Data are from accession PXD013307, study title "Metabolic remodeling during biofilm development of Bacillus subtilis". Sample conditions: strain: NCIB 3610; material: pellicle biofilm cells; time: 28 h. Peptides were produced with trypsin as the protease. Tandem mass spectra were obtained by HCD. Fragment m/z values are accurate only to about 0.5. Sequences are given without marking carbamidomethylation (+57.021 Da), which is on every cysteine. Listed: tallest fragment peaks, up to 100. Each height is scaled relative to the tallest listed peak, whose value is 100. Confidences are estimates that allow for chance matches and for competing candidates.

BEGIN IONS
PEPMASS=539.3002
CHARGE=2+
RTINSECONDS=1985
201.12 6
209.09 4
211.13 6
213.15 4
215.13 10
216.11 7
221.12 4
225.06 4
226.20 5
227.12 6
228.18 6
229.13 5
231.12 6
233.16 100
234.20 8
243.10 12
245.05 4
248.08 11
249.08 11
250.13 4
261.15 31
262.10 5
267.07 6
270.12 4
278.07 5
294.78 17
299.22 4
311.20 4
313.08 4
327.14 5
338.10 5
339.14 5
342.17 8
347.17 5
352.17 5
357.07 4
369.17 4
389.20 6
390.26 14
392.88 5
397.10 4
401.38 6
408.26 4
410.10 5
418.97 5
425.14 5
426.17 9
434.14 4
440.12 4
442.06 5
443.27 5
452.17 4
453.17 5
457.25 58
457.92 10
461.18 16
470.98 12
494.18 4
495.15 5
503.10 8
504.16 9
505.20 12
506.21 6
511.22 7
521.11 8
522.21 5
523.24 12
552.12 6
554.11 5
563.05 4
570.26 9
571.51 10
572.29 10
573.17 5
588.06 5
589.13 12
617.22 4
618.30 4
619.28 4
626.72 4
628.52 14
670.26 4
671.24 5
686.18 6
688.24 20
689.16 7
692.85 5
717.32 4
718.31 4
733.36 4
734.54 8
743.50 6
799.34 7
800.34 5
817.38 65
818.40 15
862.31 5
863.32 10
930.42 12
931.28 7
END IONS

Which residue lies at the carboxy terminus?
Lysine [K].

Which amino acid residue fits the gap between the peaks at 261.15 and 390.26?
Observed difference: 129.11. Matching residue: glutamate (E). Residue mass: 129.04.

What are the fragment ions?
233.16 (a2), 817.38 (y7), 261.15 (b2), 688.24 (y6), 461.18 (y4), 818.40 (y7 isotope), 390.26 (b3), 589.13 (y5), 243.10 (b2-H2O), 930.42 (y8), 248.08 (y2), 799.34 (y7-H2O), 689.16 (y6 isotope), 347.17 (y3), 617.22 (b5)

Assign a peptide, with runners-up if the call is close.
FLEVQNVTK (0.99)

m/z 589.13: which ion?
The peak at m/z 589.13 is y5: the last 5 residues (QNVTK), charge 1+.

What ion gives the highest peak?
The peak at m/z 233.16 is a2: the first 2 residues (FL), charge 1+, minus CO.

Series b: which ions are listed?
b2, b3 and b5.